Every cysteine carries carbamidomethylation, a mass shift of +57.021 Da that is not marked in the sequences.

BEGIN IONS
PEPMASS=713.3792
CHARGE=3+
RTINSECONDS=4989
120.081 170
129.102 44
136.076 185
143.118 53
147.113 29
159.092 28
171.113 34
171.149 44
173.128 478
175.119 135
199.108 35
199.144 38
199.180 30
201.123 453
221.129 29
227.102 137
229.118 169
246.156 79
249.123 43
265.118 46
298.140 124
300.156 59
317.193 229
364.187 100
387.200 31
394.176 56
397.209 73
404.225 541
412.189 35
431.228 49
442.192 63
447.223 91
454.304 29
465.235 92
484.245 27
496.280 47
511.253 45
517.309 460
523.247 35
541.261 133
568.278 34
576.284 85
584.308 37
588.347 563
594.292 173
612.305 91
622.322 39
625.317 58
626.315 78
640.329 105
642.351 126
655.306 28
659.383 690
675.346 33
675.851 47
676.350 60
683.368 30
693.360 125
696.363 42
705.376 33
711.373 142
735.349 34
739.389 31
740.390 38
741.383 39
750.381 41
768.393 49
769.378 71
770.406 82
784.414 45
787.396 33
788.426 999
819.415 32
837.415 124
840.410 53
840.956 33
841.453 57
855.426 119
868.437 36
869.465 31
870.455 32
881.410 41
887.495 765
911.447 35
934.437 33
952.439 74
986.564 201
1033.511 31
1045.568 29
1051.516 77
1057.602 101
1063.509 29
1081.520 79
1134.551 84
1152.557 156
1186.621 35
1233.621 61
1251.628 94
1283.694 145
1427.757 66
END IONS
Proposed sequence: TVYTFVGSPEAVVEAALSAAR
How sure: 0.99
Other contenders: none found
Molecular formula: C96H152N24O31; Backbone bonds with an ion: 18 of 20; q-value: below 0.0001; Measured neutral mass: 2137.116 Da
Labelled peaks:
y1 175.119
y2 246.156
y3 317.193
y4 404.225
y5 517.309
y6 588.347
y7 659.383
y8 788.426
y9 887.495
y10 986.564
y11 1057.602
y13 1283.694
y13^2+ 642.351
y15 1427.757
b2 201.123
b3 364.187
b4 465.235
b5 612.305
b6 711.373
b7 768.393
b8 855.426
b10 1081.520
b11 1152.557
b12 1251.628
y4-NH3 387.200
y15-H2O^2+ 705.376
b4-H2O 447.223
b5-H2O 594.292
b6-H2O 693.360
b7-H2O 750.381
b8-H2O 837.415
b10-H2O 1063.509
b11-H2O 1134.551
b12-H2O 1233.621
a2 173.128
a5 584.308
internal AV-CO 143.118
internal AV 171.113
internal VV-CO 171.149
internal PE-CO 199.108
internal VV 199.144
internal TF-CO 221.129
internal PE 227.102
internal VE 229.118
internal TF 249.123
internal YT 265.118
internal PEA 298.140
internal EAV 300.156
internal YTF-H2O 394.176
internal PEAV 397.209
internal YTF 412.189
internal PEAVV 496.280
internal VYTF 511.253
internal PEAVVE 625.317
Imm-F 120.081
Imm-Y 136.076

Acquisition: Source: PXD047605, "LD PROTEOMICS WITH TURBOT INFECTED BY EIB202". Organism: Scophthalmus maximus. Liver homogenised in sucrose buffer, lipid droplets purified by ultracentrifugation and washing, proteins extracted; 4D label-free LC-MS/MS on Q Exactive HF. Sample details: material: liver lipid droplets; time: 48 hours post-injection; treatment: PBS injection (control). Digestion was done with trypsin. For these measurements the instrument was Q Exactive HF and fragmentation was done by HCD.